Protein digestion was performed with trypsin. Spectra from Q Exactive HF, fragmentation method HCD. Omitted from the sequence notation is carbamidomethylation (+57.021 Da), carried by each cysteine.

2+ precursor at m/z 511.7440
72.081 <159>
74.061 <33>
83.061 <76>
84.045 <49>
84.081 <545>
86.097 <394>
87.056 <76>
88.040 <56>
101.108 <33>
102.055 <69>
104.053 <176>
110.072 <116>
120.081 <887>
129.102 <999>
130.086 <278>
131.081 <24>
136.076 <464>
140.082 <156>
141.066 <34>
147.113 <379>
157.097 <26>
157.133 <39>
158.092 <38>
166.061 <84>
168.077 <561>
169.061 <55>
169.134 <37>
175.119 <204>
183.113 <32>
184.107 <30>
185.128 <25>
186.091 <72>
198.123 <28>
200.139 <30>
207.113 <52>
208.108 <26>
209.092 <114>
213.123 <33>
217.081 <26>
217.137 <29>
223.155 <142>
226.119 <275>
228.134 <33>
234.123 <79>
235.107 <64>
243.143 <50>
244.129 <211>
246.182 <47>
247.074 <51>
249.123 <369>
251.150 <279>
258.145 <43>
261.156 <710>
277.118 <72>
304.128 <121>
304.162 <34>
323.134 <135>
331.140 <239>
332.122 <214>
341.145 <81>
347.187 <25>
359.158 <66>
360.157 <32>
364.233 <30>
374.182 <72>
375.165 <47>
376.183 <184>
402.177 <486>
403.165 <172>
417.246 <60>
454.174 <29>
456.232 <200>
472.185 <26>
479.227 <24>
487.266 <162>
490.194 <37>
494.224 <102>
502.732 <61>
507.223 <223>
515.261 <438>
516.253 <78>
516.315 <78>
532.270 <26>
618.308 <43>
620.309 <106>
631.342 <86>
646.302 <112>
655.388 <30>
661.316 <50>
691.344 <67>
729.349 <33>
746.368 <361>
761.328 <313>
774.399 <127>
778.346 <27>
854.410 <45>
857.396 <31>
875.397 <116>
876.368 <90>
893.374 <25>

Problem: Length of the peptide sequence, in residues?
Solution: 8 residues.

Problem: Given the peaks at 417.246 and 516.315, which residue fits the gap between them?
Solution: The peaks are 99.069 apart, matching valine (V) with residue mass 99.068.

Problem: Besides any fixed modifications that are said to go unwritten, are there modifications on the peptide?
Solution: None to report.

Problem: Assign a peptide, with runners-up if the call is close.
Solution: FEDDVIER, 0.99

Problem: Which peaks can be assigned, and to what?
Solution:
175.119  y1
304.162  y2
417.246  y3
516.315  y4
631.342  y5
746.368  y6
277.118  b2
158.092  y1-17
729.349  y6-17
857.396  y7-18
249.123  a2
72.081  immonium V
84.045  immonium E-18
86.097  immonium L/I
88.040  immonium D
102.055  immonium E
120.081  immonium F

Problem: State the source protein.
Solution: Fructan beta-(2,6)-fructosidase (sacC, D8DUL1), residues 204 to 211.